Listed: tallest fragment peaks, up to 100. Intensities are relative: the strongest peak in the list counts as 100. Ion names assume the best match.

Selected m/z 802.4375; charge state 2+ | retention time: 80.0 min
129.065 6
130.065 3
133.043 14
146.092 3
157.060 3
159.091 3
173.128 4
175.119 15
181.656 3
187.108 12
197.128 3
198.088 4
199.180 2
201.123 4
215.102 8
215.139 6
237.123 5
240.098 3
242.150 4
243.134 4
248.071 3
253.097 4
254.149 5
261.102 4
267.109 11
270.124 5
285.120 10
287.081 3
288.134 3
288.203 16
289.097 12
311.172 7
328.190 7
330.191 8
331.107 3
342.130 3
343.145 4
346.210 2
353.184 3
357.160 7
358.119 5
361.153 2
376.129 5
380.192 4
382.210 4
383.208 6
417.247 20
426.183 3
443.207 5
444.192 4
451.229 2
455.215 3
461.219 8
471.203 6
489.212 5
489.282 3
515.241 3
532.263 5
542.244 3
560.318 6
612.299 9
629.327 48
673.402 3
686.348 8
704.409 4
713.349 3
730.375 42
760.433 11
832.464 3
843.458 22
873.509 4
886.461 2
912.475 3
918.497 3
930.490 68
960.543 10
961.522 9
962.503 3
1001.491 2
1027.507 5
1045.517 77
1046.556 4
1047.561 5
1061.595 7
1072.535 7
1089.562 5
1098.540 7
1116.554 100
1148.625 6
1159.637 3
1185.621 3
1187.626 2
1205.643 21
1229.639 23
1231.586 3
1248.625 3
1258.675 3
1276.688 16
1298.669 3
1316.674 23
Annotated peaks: 175.119 [y1], 489.282 [y4], 560.318 [y5], 673.402 [y6], 760.433 [y7], 873.509 [y8], 960.543 [y9], 1061.595 [y10], 1148.625 [y11], 1205.643 [y12], 1276.688 [y13], 215.102 [b2], 328.190 [b3], 1187.626 [y12-H2O], 1258.675 [y13-H2O], 713.349 [b8-H2O], 187.108 [a2]
Shortlist: {"DVIAGSTSLSIATVNR": "near certain"}
PTMs: none
Mass error: +1.7 ppm
From protein: Transcriptional regulator Rv0485 (Rv0485, P9WKV1)
Organism: Mycobacterium tuberculosis
Probable second peptide in the scan: AGC[Carbamidomethyl]SLADSITPDELR (2+), giving 129.065 [b2], 288.203 [y2], 289.097 [b3], 376.129 [b4], 417.247 [y3], 489.212 [b5], 629.327 [y5], 730.375 [y6], 843.458 [y7], 930.490 [y8], 1045.517 [y9], 1116.554 [y10], 1229.639 [y11], 1316.674 [y12]

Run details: Sample source (organism): Mycobacterium tuberculosis H37Rv. The proteins underwent trypsin digestion. MS instrument: Orbitrap Eclipse.